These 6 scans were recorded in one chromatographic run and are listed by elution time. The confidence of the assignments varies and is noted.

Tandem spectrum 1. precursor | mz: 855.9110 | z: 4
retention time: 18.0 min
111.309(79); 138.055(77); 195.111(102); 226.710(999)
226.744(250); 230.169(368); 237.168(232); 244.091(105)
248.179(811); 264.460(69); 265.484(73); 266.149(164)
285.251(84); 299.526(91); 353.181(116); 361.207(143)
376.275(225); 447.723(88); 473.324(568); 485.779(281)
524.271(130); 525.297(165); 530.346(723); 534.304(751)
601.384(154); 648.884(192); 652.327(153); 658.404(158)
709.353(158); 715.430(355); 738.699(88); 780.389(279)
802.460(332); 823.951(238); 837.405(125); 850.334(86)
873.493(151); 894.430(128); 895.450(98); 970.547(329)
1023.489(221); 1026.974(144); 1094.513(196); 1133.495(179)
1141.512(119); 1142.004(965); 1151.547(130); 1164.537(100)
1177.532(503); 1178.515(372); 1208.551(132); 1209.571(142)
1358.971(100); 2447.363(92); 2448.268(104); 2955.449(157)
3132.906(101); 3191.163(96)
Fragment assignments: no assignments
Peptide call: unassigned

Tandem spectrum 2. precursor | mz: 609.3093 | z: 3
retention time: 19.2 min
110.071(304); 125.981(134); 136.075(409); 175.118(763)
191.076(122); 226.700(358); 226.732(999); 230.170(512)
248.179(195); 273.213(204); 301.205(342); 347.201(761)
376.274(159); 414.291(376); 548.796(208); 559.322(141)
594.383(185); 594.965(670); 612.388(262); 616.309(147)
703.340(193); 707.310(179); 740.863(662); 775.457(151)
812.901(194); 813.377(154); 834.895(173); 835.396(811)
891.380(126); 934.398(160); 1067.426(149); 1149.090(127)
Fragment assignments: no assignments
Peptide call: unknown

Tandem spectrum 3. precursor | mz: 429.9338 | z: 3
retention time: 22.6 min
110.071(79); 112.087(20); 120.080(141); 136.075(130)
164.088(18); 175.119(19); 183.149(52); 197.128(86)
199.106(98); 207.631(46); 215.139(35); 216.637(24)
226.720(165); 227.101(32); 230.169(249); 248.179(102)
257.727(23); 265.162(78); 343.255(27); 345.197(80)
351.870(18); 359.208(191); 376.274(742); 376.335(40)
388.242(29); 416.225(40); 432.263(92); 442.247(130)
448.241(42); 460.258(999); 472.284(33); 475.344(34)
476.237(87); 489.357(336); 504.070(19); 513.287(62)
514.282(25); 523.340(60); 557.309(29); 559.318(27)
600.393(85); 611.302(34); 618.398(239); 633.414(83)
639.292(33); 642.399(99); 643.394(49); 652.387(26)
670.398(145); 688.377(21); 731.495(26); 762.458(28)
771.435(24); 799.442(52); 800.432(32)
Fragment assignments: y1 +K(+229.16) 376.274, y2 +L 489.357, y3 +E 618.398, y4 +I 731.495, b1 +(+229.16)-E 359.208, b2 +T 460.258, b3 +P 557.309, b4 +I 670.398, b5 +E 799.442, y3-H2O 600.393, b2-H2O 442.247, b4-H2O 652.387, a2 432.263, a4 642.399, a5 771.435, int. TP 199.106, cleaved tag 230.169, a4 iso1 643.394, b5 iso1 800.432
Peptide call: (+229.16)-ETPIELK(+229.16)
Certainty: high
Modified residues: a TMT 6/10/11-plex tag on the N-terminus and a TMT 6/10/11-plex tag on K7 | Matched intensity: 66% | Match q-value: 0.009

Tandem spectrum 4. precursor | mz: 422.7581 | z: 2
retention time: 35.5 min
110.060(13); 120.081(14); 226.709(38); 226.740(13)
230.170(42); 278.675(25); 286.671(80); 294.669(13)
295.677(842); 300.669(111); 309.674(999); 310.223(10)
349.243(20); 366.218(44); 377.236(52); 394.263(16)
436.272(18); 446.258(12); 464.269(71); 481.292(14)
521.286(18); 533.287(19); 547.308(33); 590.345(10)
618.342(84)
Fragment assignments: no assignments
Peptide call: unidentified

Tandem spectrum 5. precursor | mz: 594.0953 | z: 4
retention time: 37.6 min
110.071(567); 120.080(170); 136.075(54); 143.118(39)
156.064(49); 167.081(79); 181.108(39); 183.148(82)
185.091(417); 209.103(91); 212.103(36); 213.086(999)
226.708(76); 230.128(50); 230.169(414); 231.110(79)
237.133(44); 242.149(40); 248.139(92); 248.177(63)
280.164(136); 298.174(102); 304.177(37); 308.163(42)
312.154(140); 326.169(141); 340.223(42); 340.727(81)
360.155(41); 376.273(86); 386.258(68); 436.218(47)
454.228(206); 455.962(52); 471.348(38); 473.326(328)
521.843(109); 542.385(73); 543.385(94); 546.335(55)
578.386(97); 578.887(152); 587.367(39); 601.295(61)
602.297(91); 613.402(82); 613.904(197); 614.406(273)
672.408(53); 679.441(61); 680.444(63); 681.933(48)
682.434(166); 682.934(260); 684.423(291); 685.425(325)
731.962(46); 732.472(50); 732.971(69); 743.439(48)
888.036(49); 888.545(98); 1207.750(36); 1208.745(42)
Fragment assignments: no assignments
Peptide call: no confident match

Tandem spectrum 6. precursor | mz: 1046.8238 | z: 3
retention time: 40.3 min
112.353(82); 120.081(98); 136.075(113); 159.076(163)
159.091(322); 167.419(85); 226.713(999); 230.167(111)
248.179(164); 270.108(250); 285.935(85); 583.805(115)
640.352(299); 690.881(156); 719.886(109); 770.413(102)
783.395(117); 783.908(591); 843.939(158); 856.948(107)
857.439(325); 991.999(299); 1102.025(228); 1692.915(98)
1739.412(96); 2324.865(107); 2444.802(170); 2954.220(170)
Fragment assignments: no assignments
Peptide call: unassigned

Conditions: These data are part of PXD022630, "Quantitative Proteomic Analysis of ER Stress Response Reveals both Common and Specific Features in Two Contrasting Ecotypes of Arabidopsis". organism=Arabidopsis thaliana. Sample details: material: whole seedlings. Digested with trypsin. Spectra from Q Exactive, fragmentation method HCD.